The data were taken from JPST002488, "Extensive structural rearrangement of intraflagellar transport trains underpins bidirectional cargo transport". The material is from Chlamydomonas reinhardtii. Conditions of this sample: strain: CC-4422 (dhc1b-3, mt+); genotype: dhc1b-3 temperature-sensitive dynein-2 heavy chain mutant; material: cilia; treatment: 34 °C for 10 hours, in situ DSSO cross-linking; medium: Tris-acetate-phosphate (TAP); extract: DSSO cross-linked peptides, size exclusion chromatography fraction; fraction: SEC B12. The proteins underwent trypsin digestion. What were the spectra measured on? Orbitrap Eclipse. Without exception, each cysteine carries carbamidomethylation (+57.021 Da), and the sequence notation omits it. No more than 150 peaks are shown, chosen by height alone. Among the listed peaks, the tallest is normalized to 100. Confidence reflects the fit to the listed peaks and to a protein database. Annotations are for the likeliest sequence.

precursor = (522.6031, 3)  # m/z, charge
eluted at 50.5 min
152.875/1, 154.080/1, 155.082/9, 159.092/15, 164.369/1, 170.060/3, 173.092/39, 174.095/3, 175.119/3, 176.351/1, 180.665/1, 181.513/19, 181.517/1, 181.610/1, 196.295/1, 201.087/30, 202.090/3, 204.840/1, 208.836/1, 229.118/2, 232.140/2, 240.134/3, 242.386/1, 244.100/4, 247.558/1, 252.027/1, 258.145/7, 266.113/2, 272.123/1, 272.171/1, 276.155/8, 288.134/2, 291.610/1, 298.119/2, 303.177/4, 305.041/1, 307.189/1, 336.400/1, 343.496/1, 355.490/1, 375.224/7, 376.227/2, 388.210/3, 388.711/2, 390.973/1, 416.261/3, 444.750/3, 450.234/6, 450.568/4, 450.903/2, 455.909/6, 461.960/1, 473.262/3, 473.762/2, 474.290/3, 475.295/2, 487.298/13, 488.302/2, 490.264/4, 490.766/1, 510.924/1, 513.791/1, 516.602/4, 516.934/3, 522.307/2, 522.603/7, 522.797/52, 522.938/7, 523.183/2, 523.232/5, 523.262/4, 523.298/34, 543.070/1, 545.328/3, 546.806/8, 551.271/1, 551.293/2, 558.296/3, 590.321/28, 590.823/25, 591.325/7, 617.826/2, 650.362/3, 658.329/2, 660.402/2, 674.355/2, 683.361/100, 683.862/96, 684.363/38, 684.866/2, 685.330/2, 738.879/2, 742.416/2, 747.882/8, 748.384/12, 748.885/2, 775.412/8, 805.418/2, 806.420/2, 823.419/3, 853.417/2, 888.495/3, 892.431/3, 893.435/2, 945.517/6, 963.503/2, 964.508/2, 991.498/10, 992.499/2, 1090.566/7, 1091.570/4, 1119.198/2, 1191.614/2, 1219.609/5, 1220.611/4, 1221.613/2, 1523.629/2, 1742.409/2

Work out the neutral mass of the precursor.
The value is 1564.787 Da, the product of (m/z − 1.00728) and 3.

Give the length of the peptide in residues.
It has 13 residues.

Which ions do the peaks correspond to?
276.155: y2
375.224: y3
474.290: y4
545.328: y5
823.419: y7
490.264: y8²⁺
546.806: y9²⁺
590.321: y10²⁺
683.361: y11²⁺
455.909: y11³⁺
747.882: y12²⁺
201.087: b2
258.145: y2-H2O
674.355: y11-H2O²⁺
738.879: y12-H2O²⁺
173.092: a2
516.602: precursor-H2O³⁺
522.603: precursor³⁺
229.118: int. VE
159.092: imm W
174.095: a2 M+1
202.090: b2 M+1
376.227: y3 M+1
475.295: y4 M+1
490.766: y8²⁺ M+1
516.934: precursor-H2O³⁺ M+1
522.938: precursor³⁺ M+1
590.823: y10²⁺ M+1
591.325: y10²⁺ M+2
683.862: y11²⁺ M+1
684.363: y11²⁺ M+2
684.866: y11²⁺ M+3
748.384: y12²⁺ M+1
748.885: y12²⁺ M+2

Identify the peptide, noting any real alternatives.
  AEWSLRDYAVVEK [firm]